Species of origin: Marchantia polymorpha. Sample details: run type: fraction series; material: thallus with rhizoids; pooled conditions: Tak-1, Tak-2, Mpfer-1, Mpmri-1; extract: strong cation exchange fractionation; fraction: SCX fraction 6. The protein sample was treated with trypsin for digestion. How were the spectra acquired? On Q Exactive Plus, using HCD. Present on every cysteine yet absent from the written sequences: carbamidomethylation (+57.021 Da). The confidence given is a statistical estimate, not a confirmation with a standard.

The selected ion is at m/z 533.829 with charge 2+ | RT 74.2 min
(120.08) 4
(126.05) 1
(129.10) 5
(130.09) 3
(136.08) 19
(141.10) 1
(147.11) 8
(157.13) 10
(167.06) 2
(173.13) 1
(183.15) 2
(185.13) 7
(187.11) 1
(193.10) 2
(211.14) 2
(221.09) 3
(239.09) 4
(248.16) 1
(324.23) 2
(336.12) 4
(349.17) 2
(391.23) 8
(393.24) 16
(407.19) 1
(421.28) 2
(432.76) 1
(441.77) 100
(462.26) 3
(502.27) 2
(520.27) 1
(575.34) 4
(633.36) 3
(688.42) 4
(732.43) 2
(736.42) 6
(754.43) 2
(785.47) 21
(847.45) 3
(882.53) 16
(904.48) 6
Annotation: 147.11 is y1 +K, 349.17 is y3 +SD, 462.26 is y4 +I, 575.34 is y5 +I, 688.42 is y6 +L, 785.47 is y7 +P, 393.24 is y7++, 882.53 is y8 +P, 441.77 is y8++, 185.13 is b2 +LA, 129.10 is y1-H2O, 130.09 is y1-NH3, 432.76 is y8-H2O++, 157.13 is a2, 183.15 is internal-PL-CO, 211.14 is internal-PL, 324.23 is internal-PLI, 421.28 is internal-PPLI
Best hit: LAPPLIISDK (secure, 99%)
Modified residues: none
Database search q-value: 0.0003
Source protein: Uncharacterized protein (AXG93_1962s1670, A0A176WDP0)
Organism: Marchantia polymorpha
Neutral mass: 1065.643 Da
Residues whose order the peaks leave open: L1-A2, S8-D9
Likely also present: YGDVLEPFK [z=2] - 221.09 is b2, 336.12 is b3, 391.23 is y3, 520.27 is y4, 633.36 is y5, 732.43 is y6, 847.45 is y7, 904.48 is y8